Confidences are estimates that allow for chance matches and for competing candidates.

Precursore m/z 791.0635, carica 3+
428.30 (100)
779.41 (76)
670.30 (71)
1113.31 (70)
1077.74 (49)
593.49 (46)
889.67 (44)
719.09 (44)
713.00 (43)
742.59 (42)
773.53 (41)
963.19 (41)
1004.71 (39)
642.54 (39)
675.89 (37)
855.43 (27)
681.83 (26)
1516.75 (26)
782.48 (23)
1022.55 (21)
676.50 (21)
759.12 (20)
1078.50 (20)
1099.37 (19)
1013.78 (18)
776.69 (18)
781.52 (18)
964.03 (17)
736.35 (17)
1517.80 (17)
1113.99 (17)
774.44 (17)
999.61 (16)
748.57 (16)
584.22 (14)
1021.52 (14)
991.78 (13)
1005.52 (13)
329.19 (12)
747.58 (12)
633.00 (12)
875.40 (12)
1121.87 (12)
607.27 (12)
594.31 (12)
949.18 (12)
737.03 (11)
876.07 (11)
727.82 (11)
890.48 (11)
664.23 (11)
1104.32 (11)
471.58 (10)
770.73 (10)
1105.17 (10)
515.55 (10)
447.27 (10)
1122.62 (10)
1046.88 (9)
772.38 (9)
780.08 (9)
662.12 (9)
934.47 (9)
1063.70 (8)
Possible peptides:
#1 RAGRGEIDSSPSHSGSPVFTQAK [0.99]
Theoretical neutral mass: 2370.1676 Da | Mass error: +0.4 ppm | Bonds covered: 10 of 22 | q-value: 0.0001 | From protein: Uncharacterized protein (Tb10.70.6600, Q38C96) | Residues: 61-83 | Protein's organism: Trypanosoma brucei | Neutral mass: 2370.169 Da | Order not shown by the fragments: R1-D8, P11-S12, G15-V18
Annotated peaks: 428.30 b8++; 1113.31 b22++; 1077.74 b21++; 593.49 b18+++; 889.67 b18++; 719.09 b21+++ or b14++; 742.59 b22+++; 963.19 b19++; 1004.71 b20-H2O++; 642.54 b19+++; 675.89 b13++; 855.43 b8; 1516.75 y15; 782.48 b16-H2O++; 759.12 y15++; 1013.78 b20++; 1517.80 y15 13C; 1021.52 y10; 329.19 y3-NH3; 607.27 b12++; 515.55 b10++; 447.27 y4; 772.38 y7-H2O; 934.47 y9; 1063.70 y21-H2O++

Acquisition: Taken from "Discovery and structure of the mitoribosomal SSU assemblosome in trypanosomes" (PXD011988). Origin (species): Trypanosoma brucei brucei TREU927. Experimental condition: strain: TREU927; material: affinity-purified mitoribosomal small subunit assembly intermediate. Proteolysis was carried out with trypsin. The measurements were made on LTQ Orbitrap Elite. Fragment m/z values are accurate only to about 0.5.